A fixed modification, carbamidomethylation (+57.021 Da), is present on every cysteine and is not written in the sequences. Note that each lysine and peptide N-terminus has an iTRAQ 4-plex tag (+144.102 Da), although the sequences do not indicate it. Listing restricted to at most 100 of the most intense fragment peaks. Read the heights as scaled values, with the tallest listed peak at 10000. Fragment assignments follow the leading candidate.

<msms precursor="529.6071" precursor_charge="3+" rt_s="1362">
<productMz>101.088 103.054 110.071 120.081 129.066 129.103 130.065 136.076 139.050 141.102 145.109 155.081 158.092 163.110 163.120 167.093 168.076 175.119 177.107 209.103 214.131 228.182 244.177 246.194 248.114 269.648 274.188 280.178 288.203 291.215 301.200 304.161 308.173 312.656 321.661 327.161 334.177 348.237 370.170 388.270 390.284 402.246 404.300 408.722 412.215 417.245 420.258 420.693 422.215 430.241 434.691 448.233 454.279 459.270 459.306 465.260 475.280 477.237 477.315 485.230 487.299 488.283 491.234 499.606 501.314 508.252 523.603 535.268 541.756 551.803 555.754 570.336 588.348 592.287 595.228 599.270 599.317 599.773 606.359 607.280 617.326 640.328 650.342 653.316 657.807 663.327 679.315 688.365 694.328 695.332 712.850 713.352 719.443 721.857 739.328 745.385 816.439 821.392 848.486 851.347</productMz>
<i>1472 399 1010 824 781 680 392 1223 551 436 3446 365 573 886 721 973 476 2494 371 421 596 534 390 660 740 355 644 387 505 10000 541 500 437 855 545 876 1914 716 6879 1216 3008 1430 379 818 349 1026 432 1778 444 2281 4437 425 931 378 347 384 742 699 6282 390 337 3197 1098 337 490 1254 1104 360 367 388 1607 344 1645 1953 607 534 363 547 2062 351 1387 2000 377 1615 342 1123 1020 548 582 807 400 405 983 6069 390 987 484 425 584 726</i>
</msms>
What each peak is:
ion	m/z
Imm-Y	136.076
tag ion	145.109
y1-NH3+	274.188
a1+	280.178
y1+	291.215
b1+	308.173
b3++	312.656
b4++	370.170
y2+	390.284
b5++	434.691
y3-H2O+	459.306
y3+	477.315
b6++	491.234
precursor-H2O+++	523.603
b7++	555.754
y4-H2O+	588.348
b8++	599.270
b8++ 13C	599.773
y4+	606.359
b3-NH3+	607.280
y9++	640.328
y5+	719.443
b4+	739.328
y6+	848.486
b5-NH3+	851.347
Suggested sequence: YCRDEIESVK, 99%
Calculated mass: 1585.8014 Da
Mass error: -1.2 ppm
Intensity explained: 45%
Cleavages seen: 8 of 9
Measured neutral mass: 1585.799 Da
Order not shown by the fragments: C2-R3

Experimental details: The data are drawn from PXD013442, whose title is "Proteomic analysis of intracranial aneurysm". Species: Homo sapiens. Recorded for this sample: material: brain vessel tissue; groups in itraq mix: control and three intracranial aneurysm subgroups (pooled). Peptides were produced with trypsin as the protease. Instrument: LTQ Orbitrap, HCD.